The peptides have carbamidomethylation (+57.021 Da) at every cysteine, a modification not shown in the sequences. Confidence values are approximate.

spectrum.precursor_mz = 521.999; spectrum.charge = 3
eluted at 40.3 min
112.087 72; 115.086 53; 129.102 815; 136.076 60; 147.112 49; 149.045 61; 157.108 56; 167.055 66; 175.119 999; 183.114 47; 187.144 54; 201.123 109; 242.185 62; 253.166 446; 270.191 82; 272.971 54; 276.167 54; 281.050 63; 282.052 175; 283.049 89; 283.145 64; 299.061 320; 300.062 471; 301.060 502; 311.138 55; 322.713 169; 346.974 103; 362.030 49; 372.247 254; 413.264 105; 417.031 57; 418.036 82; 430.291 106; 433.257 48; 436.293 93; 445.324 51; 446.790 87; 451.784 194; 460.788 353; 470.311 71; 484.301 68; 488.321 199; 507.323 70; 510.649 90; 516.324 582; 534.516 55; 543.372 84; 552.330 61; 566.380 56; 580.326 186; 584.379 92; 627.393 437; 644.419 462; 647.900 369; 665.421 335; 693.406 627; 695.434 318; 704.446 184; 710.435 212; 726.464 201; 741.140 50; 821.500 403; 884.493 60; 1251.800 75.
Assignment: LRYFLKVTIVRR
Confidence in the match: 0.99
Elemental formula: C74H126N22O15
Calculated monoisotopic mass: 1562.9773 Da
Matched intensity: 62%
Bonds covered: 10 of 11
Source protein: Vacuolar protein sorting-associated protein 26A (VPS26A, O75436)
Organism: Homo sapiens
Observed mass: 1562.975 Da
Stretches of unproven order: V10-R11
Peak annotations: 175.119 -> y1 +R, 430.291 -> y3 +VR, 543.372 -> y4 +I, 644.419 -> y5 +T, 322.713 -> y5^2, 372.247 -> y6^2 +V, 436.293 -> y7^2 +K, 647.900 -> y10^2 +YFL, 484.301 -> y11^3 +R, 270.191 -> b2 +LR, 433.257 -> b3 +Y, 580.326 -> b4 +F, 693.406 -> b5 +L, 821.500 -> b6 +K, 460.788 -> b7^2 +V, 695.434 -> b11^2, 157.108 -> y1-H2O, 413.264 -> y3-NH3, 627.393 -> y5-NH3, 726.464 -> y6-NH3, 253.166 -> b2-NH3, 451.784 -> b7-H2O^2, 552.330 -> a4, 516.324 -> prec-NH3^3, 183.114 -> int. VT-H2O, 201.123 -> int. VT, 242.185 -> int. LK, 283.145 -> int. YF-CO, 311.138 -> int. YF, 470.311 -> int. TIVR, 488.321 -> int. FLKV, 112.087 -> imm R-NH3, 136.076 -> imm Y

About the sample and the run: The material is from Homo sapiens. Digestion: trypsin. Fragmentation by HCD.